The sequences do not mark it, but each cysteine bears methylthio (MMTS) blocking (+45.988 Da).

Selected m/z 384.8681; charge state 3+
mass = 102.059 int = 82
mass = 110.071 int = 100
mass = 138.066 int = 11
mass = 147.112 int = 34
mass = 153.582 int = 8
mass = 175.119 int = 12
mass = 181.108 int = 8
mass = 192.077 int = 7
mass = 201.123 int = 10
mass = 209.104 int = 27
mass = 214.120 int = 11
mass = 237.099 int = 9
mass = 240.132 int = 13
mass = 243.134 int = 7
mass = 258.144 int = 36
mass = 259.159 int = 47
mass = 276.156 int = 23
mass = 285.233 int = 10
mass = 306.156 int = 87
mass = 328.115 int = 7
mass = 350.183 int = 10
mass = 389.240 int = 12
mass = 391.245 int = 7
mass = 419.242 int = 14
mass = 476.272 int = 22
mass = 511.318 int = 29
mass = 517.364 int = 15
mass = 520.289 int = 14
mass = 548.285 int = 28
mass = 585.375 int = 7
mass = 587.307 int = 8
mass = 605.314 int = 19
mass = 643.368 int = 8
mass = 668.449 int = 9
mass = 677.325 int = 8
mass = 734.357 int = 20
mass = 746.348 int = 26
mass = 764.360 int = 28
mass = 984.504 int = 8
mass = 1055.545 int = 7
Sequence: PAHIEESLEK, high
Elemental formula: C50H81N13O18; Calculated monoisotopic mass: 1151.5823 Da; Bond coverage: 9 of 9; Measured neutral mass: 1151.582 Da; Order not fixed by the main ion series: none
Peak identities: 110.07: imm(H), 306.16: b3, 258.14: y2-H2O, 147.11: y1, 764.36: b7, 548.29: b5, 209.10: int(AH), 746.35: b7-H2O, 276.16: y2, 476.27: y4, 734.36: y6, 605.31: y5, 520.29: a5, 419.24: b4, 389.24: y3, 201.12: int(SL), 984.50: y8, 153.58: b3++, 181.11: int(AH-CO), 677.33: b6, 587.31: y5-H2O, 243.13: int(IE), 391.25: a4, 1055.55: y9

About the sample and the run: This sample is of Acipenser baerii origin. The proteins underwent trypsin digestion. For these measurements the instrument was Orbitrap Exploris 480.